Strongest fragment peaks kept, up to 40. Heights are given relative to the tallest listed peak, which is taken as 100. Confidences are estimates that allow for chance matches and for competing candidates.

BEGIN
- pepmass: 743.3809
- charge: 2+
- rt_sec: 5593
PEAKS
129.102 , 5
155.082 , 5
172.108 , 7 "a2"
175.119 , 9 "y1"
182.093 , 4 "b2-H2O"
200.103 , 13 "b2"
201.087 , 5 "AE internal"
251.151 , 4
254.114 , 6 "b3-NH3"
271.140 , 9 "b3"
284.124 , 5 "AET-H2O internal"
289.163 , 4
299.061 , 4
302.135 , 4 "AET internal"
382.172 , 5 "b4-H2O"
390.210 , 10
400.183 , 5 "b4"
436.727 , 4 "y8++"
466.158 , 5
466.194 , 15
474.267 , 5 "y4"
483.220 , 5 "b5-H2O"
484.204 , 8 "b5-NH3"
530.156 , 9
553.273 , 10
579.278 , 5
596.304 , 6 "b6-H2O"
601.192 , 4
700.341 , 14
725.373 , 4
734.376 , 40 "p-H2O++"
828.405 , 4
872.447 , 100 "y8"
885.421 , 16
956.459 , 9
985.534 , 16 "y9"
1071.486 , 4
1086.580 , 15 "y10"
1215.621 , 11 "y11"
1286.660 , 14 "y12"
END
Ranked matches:
* QAAETLPTAEAVER | 99%
Mods: none | Chemical formula: C62H104N18O24 | Calculated monoisotopic mass: 1484.7471 Da | Precursor mass error: +0.1 ppm | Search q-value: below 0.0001 | Source protein: RE72291p (GM130, Q8IGK8) | Location: 672-685 | Order taken from the database: Q1-A2, P7-E10, A11-E13

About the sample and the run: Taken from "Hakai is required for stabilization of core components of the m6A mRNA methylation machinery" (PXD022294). The sample was sourced from Drosophila melanogaster. Conditions of this sample: strain: S2R+; material: cells; genotype: control knockdown (lacZ dsRNA). Digestion was done with trypsin. Acquisition details: instrument Q Exactive Plus, fragmentation HCD.